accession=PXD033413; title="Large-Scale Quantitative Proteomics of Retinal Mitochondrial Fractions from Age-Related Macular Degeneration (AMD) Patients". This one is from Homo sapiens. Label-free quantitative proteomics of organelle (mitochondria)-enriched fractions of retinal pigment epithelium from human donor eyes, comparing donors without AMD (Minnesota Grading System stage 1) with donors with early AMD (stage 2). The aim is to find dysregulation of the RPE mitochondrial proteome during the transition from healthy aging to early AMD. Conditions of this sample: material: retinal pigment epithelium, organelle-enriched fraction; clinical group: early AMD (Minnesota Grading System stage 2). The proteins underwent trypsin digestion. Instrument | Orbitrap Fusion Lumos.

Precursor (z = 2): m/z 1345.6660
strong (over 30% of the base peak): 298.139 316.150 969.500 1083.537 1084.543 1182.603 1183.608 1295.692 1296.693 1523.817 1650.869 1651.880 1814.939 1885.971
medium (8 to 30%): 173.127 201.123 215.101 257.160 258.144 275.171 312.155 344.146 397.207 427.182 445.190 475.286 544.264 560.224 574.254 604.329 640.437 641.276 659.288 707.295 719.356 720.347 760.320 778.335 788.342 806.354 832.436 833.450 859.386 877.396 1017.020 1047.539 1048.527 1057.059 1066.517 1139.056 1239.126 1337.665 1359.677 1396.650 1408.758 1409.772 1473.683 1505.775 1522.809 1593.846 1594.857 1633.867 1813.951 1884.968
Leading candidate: VDTVEDFAYGANILVNHLDESLQK (prob. 99%)
Modified residues: none | Chemical formula: C119H184N30O41 | Theoretical neutral mass: 2689.3235 Da | Precursor mass error: -2.3 ppm | Matched intensity: 67% | Backbone bonds with an ion: 19 of 23 | Protein's organism: Homo sapiens | Observed mass: 2689.317 Da | Order not fixed by the main ion series: V1-D2, V4-E5, S21-L22, Q23-K24
Peak annotations:
  275.171 y2 +QK
  475.286 y4 +SL
  604.329 y5 +E
  719.356 y6 +D
  832.436 y7 +L
  969.500 y8 +H
  1083.537 y9 +N
  1182.603 y10 +V
  1295.692 y11 +L
  1408.758 y12 +I
  1522.809 y13 +N
  1593.846 y14 +A
  1650.869 y15 +G
  1813.951 y16 +Y
  1884.968 y17 +A
  215.101 b2 +VD
  316.150 b3 +T
  544.264 b5 +VE
  659.288 b6 +D
  806.354 b7 +F
  877.396 b8 +A
  257.160 y2-H2O
  258.144 y2-NH3
  1066.517 y9-NH3
  1505.775 y13-NH3
  1633.867 y15-NH3
  298.139 b3-H2O
  397.207 b4-H2O
  641.276 b6-H2O
  788.342 b7-H2O
  859.386 b8-H2O
  173.127 TV-CO internal
  201.123 TV internal
  344.146 VED internal
  445.190 DTVE internal
  1084.543 y9 isotope
  1183.608 y10 isotope
  1296.693 y11 isotope
  1523.817 y13 isotope
  1594.857 y14 isotope